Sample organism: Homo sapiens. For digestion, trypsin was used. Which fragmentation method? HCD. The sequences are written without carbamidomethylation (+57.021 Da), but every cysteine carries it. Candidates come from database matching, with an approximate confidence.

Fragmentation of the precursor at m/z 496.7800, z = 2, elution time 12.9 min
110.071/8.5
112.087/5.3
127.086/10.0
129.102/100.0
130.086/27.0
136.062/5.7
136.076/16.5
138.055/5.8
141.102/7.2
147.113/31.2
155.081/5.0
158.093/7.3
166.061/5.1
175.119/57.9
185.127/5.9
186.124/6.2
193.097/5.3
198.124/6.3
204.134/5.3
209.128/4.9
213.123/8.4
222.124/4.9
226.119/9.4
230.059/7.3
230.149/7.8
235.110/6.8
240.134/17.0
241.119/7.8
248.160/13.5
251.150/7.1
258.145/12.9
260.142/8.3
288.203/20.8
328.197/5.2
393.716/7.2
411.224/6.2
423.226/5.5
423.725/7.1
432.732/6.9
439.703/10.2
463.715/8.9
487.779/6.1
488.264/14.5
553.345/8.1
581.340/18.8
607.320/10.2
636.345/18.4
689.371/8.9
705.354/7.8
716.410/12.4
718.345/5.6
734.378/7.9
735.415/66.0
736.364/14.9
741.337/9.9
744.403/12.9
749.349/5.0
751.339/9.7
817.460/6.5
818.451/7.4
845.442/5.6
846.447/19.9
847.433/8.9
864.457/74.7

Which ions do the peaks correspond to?
* 147.113 = y1 +K
* 423.226 = y3 +FE
* 636.345 = y5 +GR
* 735.415 = y6 +V
* 864.457 = y7 +E
* 432.732 = y7 2+
* 258.145 = b2 +KE
* 846.447 = b7
* 423.725 = b7 2+
* 129.102 = y1-H2O
* 130.086 = y1-NH3
* 847.433 = y7-NH3
* 240.134 = b2-H2O
* 241.119 = b2-NH3
* 230.149 = a2
* 818.451 = a7
* 487.779 = p-H2O 2+
* 488.264 = p-NH3 2+
* 112.087 = Imm-R-NH3

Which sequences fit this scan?
KEVGRFEK (confidence 98%)